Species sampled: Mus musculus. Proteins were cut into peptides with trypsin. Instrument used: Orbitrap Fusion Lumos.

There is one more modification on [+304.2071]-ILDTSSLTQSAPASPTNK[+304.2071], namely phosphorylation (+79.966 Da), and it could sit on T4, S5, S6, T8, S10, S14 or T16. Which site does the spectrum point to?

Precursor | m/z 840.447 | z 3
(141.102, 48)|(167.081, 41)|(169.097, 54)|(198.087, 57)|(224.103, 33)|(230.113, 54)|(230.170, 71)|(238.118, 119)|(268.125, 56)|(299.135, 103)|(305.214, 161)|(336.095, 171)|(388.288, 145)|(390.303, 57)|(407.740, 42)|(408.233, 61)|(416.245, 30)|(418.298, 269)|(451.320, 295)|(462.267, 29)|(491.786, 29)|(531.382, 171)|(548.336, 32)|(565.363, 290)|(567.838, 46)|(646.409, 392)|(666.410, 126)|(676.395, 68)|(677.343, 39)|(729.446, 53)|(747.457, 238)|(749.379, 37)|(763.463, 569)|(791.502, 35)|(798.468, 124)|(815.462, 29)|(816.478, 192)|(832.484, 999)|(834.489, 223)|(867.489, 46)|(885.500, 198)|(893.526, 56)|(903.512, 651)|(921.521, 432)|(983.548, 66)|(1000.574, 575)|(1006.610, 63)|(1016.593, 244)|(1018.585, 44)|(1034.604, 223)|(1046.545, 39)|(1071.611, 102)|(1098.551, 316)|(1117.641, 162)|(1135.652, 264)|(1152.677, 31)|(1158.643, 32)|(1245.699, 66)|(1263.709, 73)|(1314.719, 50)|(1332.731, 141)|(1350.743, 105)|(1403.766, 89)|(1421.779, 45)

Compatible with y3 at 666.410 and y4 at 763.463: S14. Not compatible: T16. Putting the modification on S14 matches y7 at 1098.551, b10 at 1350.743 and b11 at 1421.779; putting it on S10 does not. The site that agrees with y7 at 1098.551, b8 at 1135.652 and b10 at 1350.743 is S14 and not T8. The modification is placed on S14, which gives [+304.2071]-ILDTSSLTQSAPAS[+79.9663]PTNK[+304.2071].

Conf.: 99%
Peaks accounted for:
141.10 internal AP-CO
169.10 internal AP
230.11 internal TQ
305.21 intact tag
336.10 internal PAS[+79.9663]
390.30 a1
418.30 b1
451.32 y1
531.38 b2
548.34 y2-NH3
565.36 y2
646.41 b3
666.41 y3
729.45 b4-H2O
747.46 b4
763.46 y4
816.48 b5-H2O
832.48 y5-H3PO4
834.49 b5
893.53 a6
903.51 b6-H2O
921.52 b6
1000.57 y7-H3PO4
1006.61 a7
1016.59 b7-H2O
1034.60 b7
1071.61 y8-H3PO4
1098.55 y7
1117.64 b8-H2O
1135.65 b8
1158.64 y9-H3PO4
1245.70 b9-H2O
1263.71 b9
1332.73 b10-H2O
1350.74 b10
1403.77 b11-H2O
1421.78 b11